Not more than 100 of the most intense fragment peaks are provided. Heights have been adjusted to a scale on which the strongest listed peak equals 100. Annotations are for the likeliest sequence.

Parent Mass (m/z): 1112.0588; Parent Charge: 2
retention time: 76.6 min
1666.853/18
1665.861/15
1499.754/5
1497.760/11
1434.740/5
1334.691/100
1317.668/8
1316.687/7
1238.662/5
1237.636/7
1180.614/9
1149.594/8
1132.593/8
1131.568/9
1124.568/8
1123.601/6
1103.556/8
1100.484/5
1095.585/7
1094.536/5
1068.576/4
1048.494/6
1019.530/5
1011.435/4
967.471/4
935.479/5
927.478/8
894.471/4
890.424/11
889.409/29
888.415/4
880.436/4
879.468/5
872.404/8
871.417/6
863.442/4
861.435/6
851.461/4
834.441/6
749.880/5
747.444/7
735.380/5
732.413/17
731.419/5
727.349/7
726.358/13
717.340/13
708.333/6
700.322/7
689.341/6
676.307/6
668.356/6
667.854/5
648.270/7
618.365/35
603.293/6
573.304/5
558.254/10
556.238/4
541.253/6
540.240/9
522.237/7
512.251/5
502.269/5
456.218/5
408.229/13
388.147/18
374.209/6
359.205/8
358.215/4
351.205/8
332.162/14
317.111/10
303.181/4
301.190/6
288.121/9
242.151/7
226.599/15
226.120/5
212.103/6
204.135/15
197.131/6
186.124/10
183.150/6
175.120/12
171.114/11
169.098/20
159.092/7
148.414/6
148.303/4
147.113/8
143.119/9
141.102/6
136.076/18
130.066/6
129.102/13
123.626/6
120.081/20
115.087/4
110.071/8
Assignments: {"y1": 147.113, "y2": 204.135, "y3": 351.205, "y4": 408.229, "y6": 618.365, "y7": 732.413, "y8": 879.468, "y10": 1123.601, "y11": 1180.614, "y12": 1237.636, "y13": 1334.691, "y13^2": 667.854, "y14": 1497.760, "y16": 1665.861, "b2": 171.114, "b3": 242.151, "b7": 558.254, "b10": 889.409, "y1-H2O": 129.102, "y2-H2O": 186.124, "y13-NH3": 1317.668, "b7-H2O": 540.240, "b9-H2O": 708.333, "a2": 143.119, "p-NH3^2": 1103.556, "int. PA-CO": 141.102, "int. PA": 169.098, "int. NP": 212.103, "int. GSGN[+0.9840]": 317.111, "int. PAY": 332.162, "int. PFFNP": 603.293, "imm. F": 120.081, "imm. Y": 136.076, "y13^2+i": 668.356, "y16+i": 1666.853}
First choice: GLAGSGN[+0.9840]PAYPGGPFFNPLGFGK, fairly confident, 95%
Modifications: deamidation on N7
Elemental formula: C105H147N25O29
Calculated monoisotopic mass: 2222.0797 Da
Precursor error: +10.5 ppm
Explained intensity: 54%
Source protein: Photosystem I chlorophyll a/b-binding protein 3-1, chloroplastic (LHCA3, Q9SY97)
Position in protein: 191-213
Neutral mass: 2222.103 Da
Stretches of unproven order: G1-L2, G4-N7, P8-A9, P14-F15, P18-L19

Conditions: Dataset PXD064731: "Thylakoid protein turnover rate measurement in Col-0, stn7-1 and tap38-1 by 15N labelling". The sample is from Arabidopsis thaliana. The sample: strain: Col-0; genotype: wild type; treatment: 15N metabolic labelling. Digestion protease: trypsin. Spectra were recorded on Orbitrap Exploris 240 using HCD fragmentation.